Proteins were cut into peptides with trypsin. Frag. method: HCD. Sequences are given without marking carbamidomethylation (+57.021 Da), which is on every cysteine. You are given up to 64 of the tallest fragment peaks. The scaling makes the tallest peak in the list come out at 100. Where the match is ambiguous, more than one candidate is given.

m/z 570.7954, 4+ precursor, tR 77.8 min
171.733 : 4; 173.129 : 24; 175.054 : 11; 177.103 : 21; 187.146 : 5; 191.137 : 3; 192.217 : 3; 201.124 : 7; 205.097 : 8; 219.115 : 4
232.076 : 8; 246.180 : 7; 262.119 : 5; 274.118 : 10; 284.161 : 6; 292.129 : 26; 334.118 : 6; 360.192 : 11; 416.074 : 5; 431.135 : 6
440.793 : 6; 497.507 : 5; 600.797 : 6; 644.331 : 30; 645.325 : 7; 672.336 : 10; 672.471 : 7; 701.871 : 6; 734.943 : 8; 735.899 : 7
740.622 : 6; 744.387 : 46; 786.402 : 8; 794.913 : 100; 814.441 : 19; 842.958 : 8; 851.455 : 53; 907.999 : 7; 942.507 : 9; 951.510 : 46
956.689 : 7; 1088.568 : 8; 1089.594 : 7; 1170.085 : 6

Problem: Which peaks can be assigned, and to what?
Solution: 246.180 [y2+] | 814.441 [y8+] | 951.510 [y9+] | 1088.568 [y10+] | 644.331 [y12++] | 744.387 [y14++] | 794.913 [y15++] | 851.455 [y16++] | 907.999 [y17++] | 175.054 [b1+] | 232.076 [b2+] | 786.402 [y15-NH3++] | 942.507 [y18-H2O++] | 173.129 [SL-CO internal] | 177.103 [GF-CO internal] | 201.124 [SL internal] | 205.097 [GF internal] | 274.118 [GFS-H2O internal] | 292.129 [GFS internal]

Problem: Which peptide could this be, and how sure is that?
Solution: (carb)-MGFSLLTSLAQHHSSHSGLVK (very strong, 99%)

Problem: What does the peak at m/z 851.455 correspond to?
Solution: The ion y16++ accounts for m/z 851.455: the last 16 residues (LTSLAQHHSSHSGLVK), charge 2+.

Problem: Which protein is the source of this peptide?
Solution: Zinc finger protein 319 (ZNF319, Q9P2F9), residues 139 to 159.

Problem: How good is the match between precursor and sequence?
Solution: The calculated m/z equals 570.7943; accordingly, the error equals +1.9 ppm.